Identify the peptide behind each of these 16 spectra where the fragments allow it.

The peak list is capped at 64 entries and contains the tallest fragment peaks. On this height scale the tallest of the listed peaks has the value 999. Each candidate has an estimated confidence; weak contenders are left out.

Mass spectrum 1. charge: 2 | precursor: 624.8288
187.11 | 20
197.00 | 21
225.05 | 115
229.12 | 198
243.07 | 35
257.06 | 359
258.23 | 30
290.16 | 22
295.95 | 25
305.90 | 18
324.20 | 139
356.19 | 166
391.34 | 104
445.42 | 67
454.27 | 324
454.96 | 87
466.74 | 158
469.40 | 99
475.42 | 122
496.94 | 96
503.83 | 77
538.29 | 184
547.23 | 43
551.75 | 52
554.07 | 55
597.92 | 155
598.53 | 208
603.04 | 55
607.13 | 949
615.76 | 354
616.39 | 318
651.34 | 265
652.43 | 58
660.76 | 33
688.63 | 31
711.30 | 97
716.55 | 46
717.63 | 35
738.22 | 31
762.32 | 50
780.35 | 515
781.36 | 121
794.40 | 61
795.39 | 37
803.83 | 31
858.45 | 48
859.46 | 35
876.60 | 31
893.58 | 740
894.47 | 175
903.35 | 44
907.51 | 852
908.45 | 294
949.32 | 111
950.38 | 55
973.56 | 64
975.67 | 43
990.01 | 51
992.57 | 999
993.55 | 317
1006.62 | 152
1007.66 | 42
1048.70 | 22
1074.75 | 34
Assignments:
- a2, 229.12
- b2, 257.06
- y2, 290.16
- b3, 356.19
- y3, 391.34
- b4, 469.40
- y8²⁺, 496.94
- y4, 538.29
- b5, 598.53
- p-H2O²⁺, 615.76
- y5, 651.34
- y5+i, 652.43
- b6, 711.30
- y6-H2O, 762.32
- y6, 780.35
- y6+i, 781.36
- b7, 858.45
- y7, 893.58
- y7+i, 894.47
- y8, 992.57
- y8+i, 993.55
- b9, 1074.75
Putative peptide: IE[Methyl]VIEIM[Oxidation]TDR - highly likely
Precursor error: -0.1 ppm
Cleavages seen: 8 of 9

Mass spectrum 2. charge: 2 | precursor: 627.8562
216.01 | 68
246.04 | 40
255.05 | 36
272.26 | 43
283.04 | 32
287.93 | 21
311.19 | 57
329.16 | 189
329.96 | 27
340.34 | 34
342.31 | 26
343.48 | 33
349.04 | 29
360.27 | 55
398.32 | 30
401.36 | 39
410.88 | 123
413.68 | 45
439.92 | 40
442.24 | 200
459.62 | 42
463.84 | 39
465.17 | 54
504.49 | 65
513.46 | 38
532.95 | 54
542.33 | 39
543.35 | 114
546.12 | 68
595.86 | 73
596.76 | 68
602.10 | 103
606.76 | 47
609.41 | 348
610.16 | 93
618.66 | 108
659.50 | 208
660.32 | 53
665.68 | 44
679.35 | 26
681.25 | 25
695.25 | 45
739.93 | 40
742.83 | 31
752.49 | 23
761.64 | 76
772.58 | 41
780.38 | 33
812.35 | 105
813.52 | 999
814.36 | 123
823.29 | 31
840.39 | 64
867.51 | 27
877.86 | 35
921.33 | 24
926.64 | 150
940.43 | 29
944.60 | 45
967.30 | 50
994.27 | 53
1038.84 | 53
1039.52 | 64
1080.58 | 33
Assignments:
- b2, 216.01
- y2, 246.04
- b3-H2O, 311.19
- b3, 329.16
- b4, 442.24
- p-H2O²⁺, 618.66
- y7, 813.52
- y7+i, 814.36
- y8, 926.64
- y9, 1039.52
- b10, 1080.58
Putative peptide: TNIIPVIE[Methyl]DAR - highly likely
Precursor error: -0.1 ppm
Cleavages seen: 5 of 10

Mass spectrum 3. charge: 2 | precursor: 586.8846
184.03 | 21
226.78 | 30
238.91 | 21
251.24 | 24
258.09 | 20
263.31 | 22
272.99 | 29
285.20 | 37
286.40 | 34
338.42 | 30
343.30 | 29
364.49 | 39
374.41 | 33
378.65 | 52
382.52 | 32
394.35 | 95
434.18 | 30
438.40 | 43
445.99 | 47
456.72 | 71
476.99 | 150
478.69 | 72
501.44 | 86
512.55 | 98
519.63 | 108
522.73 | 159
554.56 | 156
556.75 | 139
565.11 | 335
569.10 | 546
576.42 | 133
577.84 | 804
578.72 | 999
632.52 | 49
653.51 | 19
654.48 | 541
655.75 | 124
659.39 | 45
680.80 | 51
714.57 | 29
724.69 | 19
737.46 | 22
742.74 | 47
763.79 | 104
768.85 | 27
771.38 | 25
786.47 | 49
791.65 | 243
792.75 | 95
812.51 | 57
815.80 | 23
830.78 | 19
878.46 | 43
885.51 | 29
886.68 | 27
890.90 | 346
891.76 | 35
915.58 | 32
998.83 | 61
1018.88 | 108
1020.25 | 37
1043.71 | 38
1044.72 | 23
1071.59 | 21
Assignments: -
Putative peptide: no confident match

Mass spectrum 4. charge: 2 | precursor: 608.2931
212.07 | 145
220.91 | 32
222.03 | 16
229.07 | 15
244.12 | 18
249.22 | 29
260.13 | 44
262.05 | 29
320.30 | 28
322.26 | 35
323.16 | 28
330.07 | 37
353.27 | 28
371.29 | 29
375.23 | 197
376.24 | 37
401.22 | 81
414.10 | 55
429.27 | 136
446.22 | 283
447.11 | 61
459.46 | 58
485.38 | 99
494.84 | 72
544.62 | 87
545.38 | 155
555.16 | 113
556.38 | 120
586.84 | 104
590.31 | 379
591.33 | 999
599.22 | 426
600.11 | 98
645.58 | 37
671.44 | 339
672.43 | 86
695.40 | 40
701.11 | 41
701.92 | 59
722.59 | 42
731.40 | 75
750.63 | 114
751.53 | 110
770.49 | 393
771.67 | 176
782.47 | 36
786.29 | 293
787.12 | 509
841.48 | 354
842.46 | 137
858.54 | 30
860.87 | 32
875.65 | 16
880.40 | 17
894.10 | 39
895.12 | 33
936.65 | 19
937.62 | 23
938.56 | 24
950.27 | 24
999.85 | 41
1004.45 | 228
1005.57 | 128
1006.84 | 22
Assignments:
- b2, 212.07
- y2, 322.26
- b3, 375.23
- b3+i, 376.24
- b4-NH3, 429.27
- b4, 446.22
- b4+i, 447.11
- y3, 485.38
- b5, 545.38
- y4, 556.38
- p-H2O²⁺, 599.22
- y5, 671.44
- y5+i, 672.43
- b7, 731.40
- y6, 770.49
- y6+i, 771.67
- y7, 841.48
- y7+i, 842.46
- y8, 1004.45
- y8+i, 1005.57
Putative peptide: [Delta:H(2)C(2)]-ANYAVDAYFR - more likely than not

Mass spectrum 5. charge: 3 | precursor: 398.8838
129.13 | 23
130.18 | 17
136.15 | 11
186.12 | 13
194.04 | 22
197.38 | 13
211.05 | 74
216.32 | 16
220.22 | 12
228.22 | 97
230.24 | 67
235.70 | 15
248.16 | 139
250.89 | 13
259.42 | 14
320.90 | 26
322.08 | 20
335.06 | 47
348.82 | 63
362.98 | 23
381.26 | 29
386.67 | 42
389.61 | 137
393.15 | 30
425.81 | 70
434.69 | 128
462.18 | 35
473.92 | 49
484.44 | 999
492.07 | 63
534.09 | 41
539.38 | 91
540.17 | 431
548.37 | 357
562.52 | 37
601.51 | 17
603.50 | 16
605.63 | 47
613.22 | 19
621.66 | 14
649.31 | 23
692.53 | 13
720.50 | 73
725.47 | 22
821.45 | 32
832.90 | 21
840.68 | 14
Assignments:
- y1-H2O, 129.13
- b2, 228.22
- y2-H2O, 230.24
- y2, 248.16
- b6²⁺, 381.26
- p-H2O³⁺, 393.15
- y7²⁺, 434.69
- y8²⁺, 484.44
- y9-H2O²⁺, 539.38
- y9²⁺, 548.37
- y5, 562.52
- y6, 725.47
Putative peptide: VQVE[Methyl]YKGETK - highly likely
Precursor error: +0.3 ppm
Cleavages seen: 7 of 9

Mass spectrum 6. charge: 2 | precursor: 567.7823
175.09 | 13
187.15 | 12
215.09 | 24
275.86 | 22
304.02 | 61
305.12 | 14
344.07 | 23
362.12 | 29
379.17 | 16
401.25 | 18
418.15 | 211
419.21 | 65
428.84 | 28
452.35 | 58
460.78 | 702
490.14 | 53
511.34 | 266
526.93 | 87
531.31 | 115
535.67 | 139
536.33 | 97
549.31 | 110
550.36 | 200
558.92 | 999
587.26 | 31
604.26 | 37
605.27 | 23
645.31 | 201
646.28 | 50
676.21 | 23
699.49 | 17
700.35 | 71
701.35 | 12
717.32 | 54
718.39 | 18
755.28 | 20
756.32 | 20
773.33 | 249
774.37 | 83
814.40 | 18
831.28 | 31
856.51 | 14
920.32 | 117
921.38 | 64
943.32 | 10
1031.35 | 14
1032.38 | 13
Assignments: -
Putative peptide: no reliable match

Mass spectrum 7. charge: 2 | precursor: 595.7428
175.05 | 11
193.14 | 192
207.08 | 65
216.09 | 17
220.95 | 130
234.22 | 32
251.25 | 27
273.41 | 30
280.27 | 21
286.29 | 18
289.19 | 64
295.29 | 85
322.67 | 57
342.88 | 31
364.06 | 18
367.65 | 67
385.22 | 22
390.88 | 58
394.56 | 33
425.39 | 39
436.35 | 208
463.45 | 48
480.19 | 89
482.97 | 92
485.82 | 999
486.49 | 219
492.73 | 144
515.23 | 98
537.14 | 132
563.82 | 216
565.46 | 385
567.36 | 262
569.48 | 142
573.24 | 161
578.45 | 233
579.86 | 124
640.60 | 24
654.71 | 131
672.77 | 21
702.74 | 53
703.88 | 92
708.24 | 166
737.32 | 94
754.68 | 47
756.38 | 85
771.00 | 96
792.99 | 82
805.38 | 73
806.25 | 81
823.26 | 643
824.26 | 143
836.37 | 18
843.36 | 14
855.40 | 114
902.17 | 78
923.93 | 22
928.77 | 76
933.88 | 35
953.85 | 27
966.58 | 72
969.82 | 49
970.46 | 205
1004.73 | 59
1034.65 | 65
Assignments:
- y1, 175.05
- a2, 193.14
- b2, 220.95
- y2, 289.19
- y3, 436.35
- b4, 482.97
- y7²⁺, 485.82
- y4, 565.46
- y8²⁺, 567.36
- y5, 708.24
- b6-H2O, 737.32
- y6-H2O, 805.38
- y6-NH3, 806.25
- y6, 823.26
- y6+i, 824.26
- b7, 902.17
- y7, 970.46
Putative peptide: GYFDE[Methyl]EM[Oxidation]NR - highly likely / GYFDEE[Methyl]M[Oxidation]NR - less likely
The doubt is over which residue is modified.
Precursor error: +0.0 ppm
Cleavages seen: 8 of 8

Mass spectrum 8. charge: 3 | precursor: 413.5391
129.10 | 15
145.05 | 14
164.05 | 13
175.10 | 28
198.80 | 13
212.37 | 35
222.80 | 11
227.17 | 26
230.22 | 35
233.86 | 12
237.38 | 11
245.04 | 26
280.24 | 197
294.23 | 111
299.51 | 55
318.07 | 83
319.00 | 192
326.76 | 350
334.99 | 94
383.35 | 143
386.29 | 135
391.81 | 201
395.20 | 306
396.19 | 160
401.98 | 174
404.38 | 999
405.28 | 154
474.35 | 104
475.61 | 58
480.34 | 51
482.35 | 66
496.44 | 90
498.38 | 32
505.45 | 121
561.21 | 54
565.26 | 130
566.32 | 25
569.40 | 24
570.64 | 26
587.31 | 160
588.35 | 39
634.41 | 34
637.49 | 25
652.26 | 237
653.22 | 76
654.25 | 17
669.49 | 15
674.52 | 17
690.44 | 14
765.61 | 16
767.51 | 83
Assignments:
- y1, 175.10
- b2, 230.22
- b5²⁺, 294.23
- y5²⁺, 326.76
- y6²⁺, 383.35
- b4, 474.35
- b8²⁺, 475.61
- y8-H2O²⁺, 496.44
- y8²⁺, 505.45
- y4, 565.26
- y4+i, 566.32
- b5, 587.31
- b5+i, 588.35
- y5, 652.26
- y5+i, 653.22
Putative peptide: TKTE[Methyl]ISEM[Oxidation]NR - highly likely
Precursor error: -1.4 ppm
Cleavages seen: 6 of 9

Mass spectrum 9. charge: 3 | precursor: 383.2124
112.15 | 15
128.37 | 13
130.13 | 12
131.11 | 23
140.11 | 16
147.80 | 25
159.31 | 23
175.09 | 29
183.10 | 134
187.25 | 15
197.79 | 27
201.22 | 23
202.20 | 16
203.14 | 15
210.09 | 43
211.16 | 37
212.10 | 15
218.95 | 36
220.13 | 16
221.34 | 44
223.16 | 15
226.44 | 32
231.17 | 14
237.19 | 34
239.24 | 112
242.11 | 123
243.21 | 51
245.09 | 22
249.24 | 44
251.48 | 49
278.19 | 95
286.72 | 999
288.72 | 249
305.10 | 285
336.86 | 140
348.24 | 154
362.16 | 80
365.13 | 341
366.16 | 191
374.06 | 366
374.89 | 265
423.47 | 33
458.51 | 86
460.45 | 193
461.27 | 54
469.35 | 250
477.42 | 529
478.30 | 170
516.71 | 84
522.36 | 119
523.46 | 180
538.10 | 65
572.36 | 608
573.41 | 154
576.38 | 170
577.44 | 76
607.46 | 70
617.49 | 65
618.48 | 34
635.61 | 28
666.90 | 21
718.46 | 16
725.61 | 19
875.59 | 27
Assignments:
- y1, 175.09
- a2, 183.10
- b4²⁺, 239.24
- y5²⁺, 286.72
- b5²⁺, 288.72
- y8-H2O²⁺, 460.45
- y8²⁺, 469.35
- b4, 477.42
- b4+i, 478.30
- y5, 572.36
- y5+i, 573.41
- b5, 576.38
- b5+i, 577.44
Putative peptide: [Delta:H(2)C(2)]-ALEHVPNSVR - highly likely
Precursor error: +0.7 ppm
Cleavages seen: 4 of 9

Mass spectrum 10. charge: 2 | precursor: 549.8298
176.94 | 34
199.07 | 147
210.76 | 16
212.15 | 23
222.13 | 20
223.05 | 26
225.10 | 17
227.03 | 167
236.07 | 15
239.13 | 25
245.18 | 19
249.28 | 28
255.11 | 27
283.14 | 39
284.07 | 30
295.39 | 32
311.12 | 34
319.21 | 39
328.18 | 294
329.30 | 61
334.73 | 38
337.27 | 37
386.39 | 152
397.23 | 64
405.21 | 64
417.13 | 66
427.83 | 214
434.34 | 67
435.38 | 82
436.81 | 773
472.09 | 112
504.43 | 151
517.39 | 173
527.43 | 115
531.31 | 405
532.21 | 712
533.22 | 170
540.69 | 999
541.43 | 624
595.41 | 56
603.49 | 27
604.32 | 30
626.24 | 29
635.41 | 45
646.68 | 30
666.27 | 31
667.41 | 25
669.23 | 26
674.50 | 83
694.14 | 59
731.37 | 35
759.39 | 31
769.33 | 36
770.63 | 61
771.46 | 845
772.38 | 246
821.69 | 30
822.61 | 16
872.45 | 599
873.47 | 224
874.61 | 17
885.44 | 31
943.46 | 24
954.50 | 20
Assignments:
- a2, 199.07
- b2, 227.03
- b3, 328.18
- y7²⁺, 386.39
- a4, 397.23
- y3, 405.21
- y8-H2O²⁺, 427.83
- y8²⁺, 436.81
- y4, 504.43
- p-H2O²⁺, 540.69
- b6, 595.41
- y5, 603.49
- y6, 674.50
- y7, 771.46
- y7+i, 772.38
- y8, 872.45
- y8+i, 873.47
Putative peptide: LITPAVVSE[Methyl]R - highly likely
Precursor error: +0.5 ppm
Cleavages seen: 6 of 9

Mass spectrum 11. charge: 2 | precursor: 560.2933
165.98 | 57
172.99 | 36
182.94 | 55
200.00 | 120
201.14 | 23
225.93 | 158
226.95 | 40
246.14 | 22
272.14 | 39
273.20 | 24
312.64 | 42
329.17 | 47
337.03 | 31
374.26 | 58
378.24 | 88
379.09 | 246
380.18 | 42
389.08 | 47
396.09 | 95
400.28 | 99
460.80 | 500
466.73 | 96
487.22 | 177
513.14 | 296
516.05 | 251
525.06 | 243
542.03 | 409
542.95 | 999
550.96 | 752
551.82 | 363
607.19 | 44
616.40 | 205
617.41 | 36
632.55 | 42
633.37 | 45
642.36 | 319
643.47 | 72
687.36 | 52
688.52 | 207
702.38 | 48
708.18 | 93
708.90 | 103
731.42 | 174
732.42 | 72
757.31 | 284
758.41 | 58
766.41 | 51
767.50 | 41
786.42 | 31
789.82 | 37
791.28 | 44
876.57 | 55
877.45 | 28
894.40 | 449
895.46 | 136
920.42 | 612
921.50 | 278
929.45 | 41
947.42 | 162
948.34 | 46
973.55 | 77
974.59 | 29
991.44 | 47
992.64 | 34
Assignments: -
Putative peptide: none found

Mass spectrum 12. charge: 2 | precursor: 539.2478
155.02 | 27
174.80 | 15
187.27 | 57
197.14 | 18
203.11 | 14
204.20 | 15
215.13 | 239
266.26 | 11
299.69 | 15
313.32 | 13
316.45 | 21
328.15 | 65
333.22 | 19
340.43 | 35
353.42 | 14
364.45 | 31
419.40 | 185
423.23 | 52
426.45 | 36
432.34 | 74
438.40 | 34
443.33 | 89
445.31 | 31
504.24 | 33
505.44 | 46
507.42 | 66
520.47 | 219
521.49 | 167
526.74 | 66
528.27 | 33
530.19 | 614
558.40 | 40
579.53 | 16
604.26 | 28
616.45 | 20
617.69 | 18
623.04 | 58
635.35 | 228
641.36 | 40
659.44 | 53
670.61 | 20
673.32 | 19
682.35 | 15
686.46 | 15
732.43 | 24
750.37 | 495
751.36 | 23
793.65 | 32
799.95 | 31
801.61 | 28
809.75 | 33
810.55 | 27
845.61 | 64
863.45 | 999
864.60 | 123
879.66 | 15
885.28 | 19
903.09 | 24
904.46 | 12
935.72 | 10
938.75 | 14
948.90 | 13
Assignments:
- a2, 187.27
- b2, 215.13
- b3, 328.15
- y3, 419.40
- y7²⁺, 432.34
- b4, 443.33
- y4, 520.47
- p-H2O²⁺, 530.19
- b5, 558.40
- y5, 635.35
- b6-H2O, 641.36
- b6, 659.44
- y6-H2O, 732.43
- y6, 750.37
- y6+i, 751.36
- y7-H2O, 845.61
- y7, 863.45
- y7+i, 864.60
Putative peptide: AE[Methyl]LDDTPM[Oxidation]R - more likely than not / AE[Methyl]LDDTP[Oxidation]MR - less likely
The doubt is over which residue is modified.

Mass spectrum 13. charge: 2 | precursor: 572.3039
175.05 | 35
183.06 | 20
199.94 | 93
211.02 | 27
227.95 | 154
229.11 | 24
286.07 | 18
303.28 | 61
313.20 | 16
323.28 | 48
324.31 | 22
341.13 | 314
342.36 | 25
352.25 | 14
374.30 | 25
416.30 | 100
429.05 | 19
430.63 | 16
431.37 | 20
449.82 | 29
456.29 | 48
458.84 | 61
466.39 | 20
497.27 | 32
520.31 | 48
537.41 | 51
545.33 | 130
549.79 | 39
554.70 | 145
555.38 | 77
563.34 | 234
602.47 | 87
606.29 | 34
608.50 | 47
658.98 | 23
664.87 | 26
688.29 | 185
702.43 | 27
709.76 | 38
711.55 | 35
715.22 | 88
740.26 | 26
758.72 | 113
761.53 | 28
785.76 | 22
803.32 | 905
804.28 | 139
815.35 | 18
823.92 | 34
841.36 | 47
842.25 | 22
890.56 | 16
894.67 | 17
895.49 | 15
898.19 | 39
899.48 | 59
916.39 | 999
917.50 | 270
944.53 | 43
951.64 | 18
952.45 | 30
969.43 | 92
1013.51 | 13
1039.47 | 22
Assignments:
- y1, 175.05
- a2, 199.94
- b2-NH3, 211.02
- b2, 227.95
- a3, 313.20
- b3-H2O, 323.28
- b3, 341.13
- y3, 416.30
- b4, 456.29
- y7²⁺, 458.84
- y4, 545.33
- p-H2O²⁺, 563.34
- y5, 688.29
- y6, 803.32
- y6+i, 804.28
- b7, 841.36
- b7+i, 842.25
- y7-NH3, 899.48
- y7, 916.39
- y7+i, 917.50
- b8-NH3, 952.45
- b8, 969.43
Putative peptide: NLLDE[Methyl]ELQR - highly likely
Precursor error: +0.1 ppm
Cleavages seen: 7 of 8

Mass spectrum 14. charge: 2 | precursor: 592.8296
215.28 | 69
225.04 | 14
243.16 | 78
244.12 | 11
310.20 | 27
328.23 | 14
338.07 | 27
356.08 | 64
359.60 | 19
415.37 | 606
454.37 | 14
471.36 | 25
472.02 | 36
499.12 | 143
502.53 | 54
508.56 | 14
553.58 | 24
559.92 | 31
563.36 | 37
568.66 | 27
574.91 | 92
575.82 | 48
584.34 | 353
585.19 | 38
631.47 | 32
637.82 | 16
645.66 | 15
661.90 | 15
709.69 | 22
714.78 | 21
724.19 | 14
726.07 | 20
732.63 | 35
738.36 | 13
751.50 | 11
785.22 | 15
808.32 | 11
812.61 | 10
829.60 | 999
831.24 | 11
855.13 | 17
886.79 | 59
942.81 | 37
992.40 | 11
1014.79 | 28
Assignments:
- a2, 215.28
- b2, 243.16
- y7²⁺, 415.37
- y8²⁺, 472.02
- y4, 502.53
- y5, 631.47
- y6, 732.63
- y7, 829.60
- y8, 942.81
Putative peptide: ELIPTEE[Methyl]ALR - more likely than not / ELIPTE[Methyl]EALR - less likely
The doubt is over which residue is modified.

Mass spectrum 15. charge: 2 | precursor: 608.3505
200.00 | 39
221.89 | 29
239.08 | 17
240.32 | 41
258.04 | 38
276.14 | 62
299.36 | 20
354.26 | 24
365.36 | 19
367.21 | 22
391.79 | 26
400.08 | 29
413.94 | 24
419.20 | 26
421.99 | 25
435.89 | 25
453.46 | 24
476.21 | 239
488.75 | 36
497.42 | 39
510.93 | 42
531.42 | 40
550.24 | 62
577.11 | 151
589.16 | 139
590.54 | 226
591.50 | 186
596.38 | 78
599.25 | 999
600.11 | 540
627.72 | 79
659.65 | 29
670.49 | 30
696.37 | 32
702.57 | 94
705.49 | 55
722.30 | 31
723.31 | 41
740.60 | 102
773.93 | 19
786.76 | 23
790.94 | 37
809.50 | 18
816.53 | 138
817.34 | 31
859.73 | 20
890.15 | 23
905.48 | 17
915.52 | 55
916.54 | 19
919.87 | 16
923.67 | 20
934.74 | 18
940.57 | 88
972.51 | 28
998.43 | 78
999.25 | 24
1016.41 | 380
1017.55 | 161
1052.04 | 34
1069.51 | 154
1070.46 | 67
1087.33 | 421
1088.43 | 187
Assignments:
- b2, 200.00
- y2, 276.14
- y3, 419.20
- y4, 476.21
- y5, 589.16
- p-H2O²⁺, 599.25
- y6, 702.57
- b7-H2O, 722.30
- b7-NH3, 723.31
- b7, 740.60
- y7, 816.53
- y7+i, 817.34
- y8, 915.52
- y8+i, 916.54
- b9, 940.57
- y9, 1016.41
- y9+i, 1017.55
- b10, 1069.51
- b10+i, 1070.46
- y10, 1087.33
- y10+i, 1088.43
Putative peptide: KATVNLLGE[Methyl]EK - highly likely
Precursor error: -0.5 ppm
Cleavages seen: 10 of 10

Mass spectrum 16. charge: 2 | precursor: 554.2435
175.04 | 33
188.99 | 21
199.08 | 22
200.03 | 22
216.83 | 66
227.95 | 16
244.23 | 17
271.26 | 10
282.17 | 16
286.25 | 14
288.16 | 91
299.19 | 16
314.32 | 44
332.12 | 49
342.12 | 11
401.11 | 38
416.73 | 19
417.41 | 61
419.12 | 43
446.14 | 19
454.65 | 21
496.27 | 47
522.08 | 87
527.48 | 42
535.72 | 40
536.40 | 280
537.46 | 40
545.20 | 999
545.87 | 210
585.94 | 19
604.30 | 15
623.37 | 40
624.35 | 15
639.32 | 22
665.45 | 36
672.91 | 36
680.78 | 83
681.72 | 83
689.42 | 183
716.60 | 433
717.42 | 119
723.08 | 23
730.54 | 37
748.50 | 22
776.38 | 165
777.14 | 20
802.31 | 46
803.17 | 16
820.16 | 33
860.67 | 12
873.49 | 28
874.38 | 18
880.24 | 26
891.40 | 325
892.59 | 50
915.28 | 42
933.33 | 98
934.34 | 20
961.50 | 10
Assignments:
- y1, 175.04
- a2, 188.99
- b2-H2O, 199.08
- y2, 288.16
- b3, 332.12
- b4-H2O, 401.11
- b4, 419.12
- p-H2O²⁺, 545.20
- y5, 689.42
- y6, 776.38
- b7-H2O, 802.31
- b7-H2O+i, 803.17
- b7, 820.16
- y7, 891.40
- y7+i, 892.59
- b8-H2O, 915.28
- b8, 933.33
- b8+i, 934.34
Putative peptide: DTDSE[Methyl]EEIR - highly likely
Precursor error: -0.3 ppm
Cleavages seen: 5 of 8

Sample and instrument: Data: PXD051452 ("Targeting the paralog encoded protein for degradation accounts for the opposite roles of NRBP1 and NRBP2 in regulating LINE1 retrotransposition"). Sample: Homo sapiens. Proteolysis: trypsin. MS2 resolution: low (0.5 m/z tolerance).